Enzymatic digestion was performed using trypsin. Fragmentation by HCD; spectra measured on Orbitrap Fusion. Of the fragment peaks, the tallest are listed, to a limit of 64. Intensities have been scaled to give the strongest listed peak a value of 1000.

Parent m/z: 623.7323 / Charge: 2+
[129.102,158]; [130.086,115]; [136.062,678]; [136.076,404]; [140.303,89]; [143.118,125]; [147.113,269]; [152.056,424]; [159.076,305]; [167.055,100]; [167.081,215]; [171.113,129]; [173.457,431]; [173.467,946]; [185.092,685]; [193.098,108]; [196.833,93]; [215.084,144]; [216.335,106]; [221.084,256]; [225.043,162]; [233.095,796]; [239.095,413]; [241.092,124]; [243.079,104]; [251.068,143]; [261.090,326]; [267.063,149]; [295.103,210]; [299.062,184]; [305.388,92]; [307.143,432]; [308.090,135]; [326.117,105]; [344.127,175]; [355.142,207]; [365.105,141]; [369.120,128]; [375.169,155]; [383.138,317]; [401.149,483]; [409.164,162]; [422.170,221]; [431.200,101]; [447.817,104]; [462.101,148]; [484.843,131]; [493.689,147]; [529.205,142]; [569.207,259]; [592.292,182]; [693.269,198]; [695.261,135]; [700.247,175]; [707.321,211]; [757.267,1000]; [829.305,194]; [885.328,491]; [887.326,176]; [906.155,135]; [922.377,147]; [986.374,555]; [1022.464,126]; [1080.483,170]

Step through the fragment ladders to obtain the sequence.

Taking the precursor at m/z 623.7323 with its charge of 2+, we get a neutral mass of 1245.450 Da.

The y series goes from the C-terminus, and its starting value is water plus a proton (19.018):
y1 147.113: +128.095 = K
y2 307.143: +160.030 = C(+57.02)
y3 422.170: +115.027 = D
y4 569.207: +147.037 = M(+15.99)
y5 700.247: +131.040 = M
y6 757.267: +57.020 = G
y(n) 885.328: +128.061 = a gap (could be Q, or A + G, in either order)
y(n) 986.374: +101.046 = T
Difference between MH+ and the last y ion: 260.08 = a gap (could be E + M, in either order)

These steps get as far as [260.08]T[128.061]GMM(+15.99)DC(+57.02)K, leaving the gaps open.

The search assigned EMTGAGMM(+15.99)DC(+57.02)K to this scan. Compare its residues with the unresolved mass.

- EM: calculated 260.083, observed 260.08
- GA: calculated 128.059, observed 128.061
The peptide's calculated mass is 1245.450 Da.

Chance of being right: 0.98
Annotated peaks: y6 757.267 | a2 233.095 | y9 986.374 | y8 885.328 | b4-H2O 401.149 | y2 307.143 | b2 261.090 | y1 147.113 | y4 569.207 | y3 422.170 | y6-CH4SO 693.269 | y5 700.247 | b3-H2O 344.127 | y1-H2O 129.102 | y9-CH4SO 922.377 | y9^2 493.689 | b6-H2O 529.205 | y1-NH3 130.086 | b2-H2O 243.079